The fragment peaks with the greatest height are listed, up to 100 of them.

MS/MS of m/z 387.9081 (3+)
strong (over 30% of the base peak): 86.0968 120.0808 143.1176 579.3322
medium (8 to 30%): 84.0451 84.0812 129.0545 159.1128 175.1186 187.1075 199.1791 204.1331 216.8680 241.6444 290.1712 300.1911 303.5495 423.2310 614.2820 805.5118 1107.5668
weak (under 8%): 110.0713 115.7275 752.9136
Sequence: GLSVIIPHVAR, probability 0.90
PTMs: none; Elemental formula: C53H92N16O13; Calculated monoisotopic mass: 1160.7030 Da; Precursor error: -0.4 ppm; Matched intensity: 70%; Neutral mass: 1160.702 Da
Fragment ions: {"86.0968": "immonium L/I", "110.0713": "immonium H", "143.1176": "a2", "159.1128": "internal SV-CO", "175.1186": "y1", "187.1075": "internal SV", "241.6444": "y4++", "290.1712": "y5++", "300.1911": "internal LSV", "579.3322": "y5", "805.5118": "y7"}

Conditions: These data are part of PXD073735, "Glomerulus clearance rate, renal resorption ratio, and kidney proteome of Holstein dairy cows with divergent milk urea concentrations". Organism of origin: Bos taurus. The enzyme used for digestion was trypsin. Analysis was carried out on Q Exactive HF.